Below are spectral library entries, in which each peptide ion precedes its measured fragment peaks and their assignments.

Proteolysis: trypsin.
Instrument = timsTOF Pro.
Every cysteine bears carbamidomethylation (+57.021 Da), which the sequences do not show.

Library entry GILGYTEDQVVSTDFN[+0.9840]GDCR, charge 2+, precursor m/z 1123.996
304.132 49
335.153 72 y2
362.215 39
391.199 77
468.249 48
476.292 46
507.203 87 y4
546.260 61
578.337 52
605.330 120 b6
607.235 41
622.229 140 y5
706.373 40
716.363 88 b7-H2O
719.327 41
720.320 54
734.373 61 b7
769.297 102 y6
834.360 54
962.985 40
963.385 52
1038.939 47 y18++
1039.946 94
1072.407 180 y9
1073.392 51
1076.519 99 b10
1099.116 37
1107.364 38
1125.736 100
1125.771 48
1126.135 37
1140.581 72
1170.473 39
1175.599 98 b11
1963.808 63 y17
2228.979 135
2244.054 85
2246.991 999 precursor
2248.053 343
2249.932 59
P(correct): 0.99